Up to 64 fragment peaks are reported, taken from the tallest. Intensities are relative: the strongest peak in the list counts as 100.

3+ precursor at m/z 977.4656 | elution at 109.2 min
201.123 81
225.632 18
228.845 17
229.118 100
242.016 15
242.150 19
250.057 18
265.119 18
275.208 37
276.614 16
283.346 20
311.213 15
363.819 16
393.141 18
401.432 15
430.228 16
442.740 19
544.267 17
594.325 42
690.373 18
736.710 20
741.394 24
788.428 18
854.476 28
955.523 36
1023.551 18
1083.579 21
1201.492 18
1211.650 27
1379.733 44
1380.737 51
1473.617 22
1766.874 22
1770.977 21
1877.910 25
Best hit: VEYNDNTSLQWSNPAQQTLFFGDKK [probable]
Elemental formula: C131H192N34O43 | Bonds covered: 10 of 24 | Source protein: Ig-like domain-containing protein (cadm2a, A0A8C4H3B1) | Position in protein: 46-70 | Protein's organism: Dicentrarchus labrax
Peaks accounted for: 229.12 -> b2 | 201.12 -> a2 | 1380.74 -> y12 iso1 | 1379.73 -> y12 | 594.33 -> y5 | 275.21 -> y2 | 955.52 -> y8 | 854.48 -> y7 | 1211.65 -> y10 | 1877.91 -> y16-NH3 | 741.39 -> y6 | 1766.87 -> y15 | 1083.58 -> y9 | 242.15 -> int LQ | 690.37 -> y12++ | 393.14 -> int YND | 430.23 -> y4-NH3

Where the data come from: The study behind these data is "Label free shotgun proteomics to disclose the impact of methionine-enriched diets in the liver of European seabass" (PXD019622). The sample material stems from Dicentrarchus labrax. Peptides were generated by digestion with trypsin. These spectra were measured on Q Exactive.